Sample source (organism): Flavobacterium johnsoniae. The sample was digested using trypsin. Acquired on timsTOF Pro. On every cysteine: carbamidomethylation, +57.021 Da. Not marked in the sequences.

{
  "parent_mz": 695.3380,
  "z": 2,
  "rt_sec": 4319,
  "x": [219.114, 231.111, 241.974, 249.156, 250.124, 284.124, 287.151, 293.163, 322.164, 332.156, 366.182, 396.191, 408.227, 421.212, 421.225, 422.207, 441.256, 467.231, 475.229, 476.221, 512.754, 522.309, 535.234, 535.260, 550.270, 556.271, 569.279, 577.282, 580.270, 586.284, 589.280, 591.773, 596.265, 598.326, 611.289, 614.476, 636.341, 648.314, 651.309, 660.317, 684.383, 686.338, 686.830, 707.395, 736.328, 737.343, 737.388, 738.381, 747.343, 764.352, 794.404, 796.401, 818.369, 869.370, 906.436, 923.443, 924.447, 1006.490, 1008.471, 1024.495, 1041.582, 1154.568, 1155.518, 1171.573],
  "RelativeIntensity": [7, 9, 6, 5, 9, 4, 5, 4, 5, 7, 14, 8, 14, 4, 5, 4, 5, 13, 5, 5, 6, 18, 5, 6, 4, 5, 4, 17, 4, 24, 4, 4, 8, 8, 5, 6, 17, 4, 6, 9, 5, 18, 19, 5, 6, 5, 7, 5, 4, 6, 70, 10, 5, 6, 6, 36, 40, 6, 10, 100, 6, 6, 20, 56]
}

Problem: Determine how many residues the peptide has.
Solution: 12 residues.

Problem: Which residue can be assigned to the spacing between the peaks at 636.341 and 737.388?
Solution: The gap comes to 101.047. The residue that fits is threonine (T), residue mass 101.048.

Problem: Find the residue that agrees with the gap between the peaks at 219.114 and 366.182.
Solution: The residue matching the gap of 147.068 is phenylalanine (F), residue mass 147.068.

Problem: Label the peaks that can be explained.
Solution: y3 at 408.227; y5 at 636.341; y6 at 737.388; y7 at 794.404; y8 at 923.443; y9 at 1024.495; y9^2 at 512.754; y10 at 1171.573; y10^2 at 586.284; b2 at 219.114; b3 at 366.182; b4 at 467.231; b5 at 596.265; b8 at 869.370; y8-17 at 906.436; y9-18 at 1006.490; y10-18^2 at 577.282; y11-17^2 at 651.309; b7-18 at 736.328; parent-18^2 at 686.338; parent-17^2 at 686.830; internal-FFT at 396.191; y8 M+1 at 924.447

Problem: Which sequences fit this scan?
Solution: AFFTEGTDLFNK (confidence 0.99)

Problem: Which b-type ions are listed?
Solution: b2, b3, b4, b5 and b8.

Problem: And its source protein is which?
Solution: Carbohydrate family 9 binding domain-like (SAMN05444388_101140, A0A1M5FWE4), residues 301 to 312.

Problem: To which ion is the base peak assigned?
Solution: The signal at m/z 1024.495 is annotated y9: the last 9 residues (TEGTDLFNK), charge 1+.